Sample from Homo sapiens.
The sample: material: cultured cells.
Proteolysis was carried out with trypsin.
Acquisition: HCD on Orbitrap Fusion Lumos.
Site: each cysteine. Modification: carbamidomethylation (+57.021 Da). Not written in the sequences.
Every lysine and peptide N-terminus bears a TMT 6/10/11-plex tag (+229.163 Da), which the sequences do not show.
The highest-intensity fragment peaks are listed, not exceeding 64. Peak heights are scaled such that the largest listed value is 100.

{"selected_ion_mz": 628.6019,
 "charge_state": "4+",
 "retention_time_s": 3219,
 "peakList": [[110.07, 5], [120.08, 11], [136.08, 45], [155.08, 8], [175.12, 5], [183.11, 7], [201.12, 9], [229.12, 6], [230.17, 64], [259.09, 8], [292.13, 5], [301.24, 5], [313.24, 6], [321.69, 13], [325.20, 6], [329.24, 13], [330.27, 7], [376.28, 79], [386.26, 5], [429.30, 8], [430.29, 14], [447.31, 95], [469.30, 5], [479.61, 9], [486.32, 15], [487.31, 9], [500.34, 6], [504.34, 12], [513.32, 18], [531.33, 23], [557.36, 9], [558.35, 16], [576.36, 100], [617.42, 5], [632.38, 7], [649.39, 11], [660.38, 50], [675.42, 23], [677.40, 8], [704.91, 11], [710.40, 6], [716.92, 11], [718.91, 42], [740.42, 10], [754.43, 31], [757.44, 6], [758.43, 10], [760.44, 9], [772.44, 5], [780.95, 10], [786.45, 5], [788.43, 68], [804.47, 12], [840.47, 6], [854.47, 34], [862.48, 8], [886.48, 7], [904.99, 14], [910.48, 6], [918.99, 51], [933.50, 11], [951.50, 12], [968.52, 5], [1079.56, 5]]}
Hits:
1) VTTEQYQKAAEEVEAK - 99%
Elemental formula: C102[13C]12H186N23[15N]3O36
Observed mass: 2510.378 Da
Assignments: 576.36 (y3+); 447.31 (y2+); 376.28 (y1+); 788.43 (b5+); 230.17 (tag ion); 918.99 (b12++); 660.38 (b4+); 136.08 (imm(Y)); 718.91 (b8++); 854.47 (b11++); 754.43 (b9++); 675.42 (y4+); 531.33 (b3+); 513.32 (b3-H2O+); 558.35 (y3-H2O+); 486.32 (int QK); 430.29 (b2+); 329.24 (b1+); 804.47 (y5+); 951.50 (b6+); 649.39 (int YQK); 716.92 (y9++); 933.50 (y6+); 780.95 (y10++); 557.36 (int QKA); 201.12 (int EV-CO); 760.44 (a5+); 862.48 (y11++); 259.09 (int EE); 429.30 (y2-H2O+); 632.38 (a4+); 710.40 (b8-NH3++); 500.34 (int KAA); 229.12 (int EV); 910.48 (b12-NH3++); 292.13 (int QY); 301.24 (a1+); 772.44 (y10-NH3++); 1079.56 (b7+); 786.45 (y5-H2O+); 968.52 (b13++)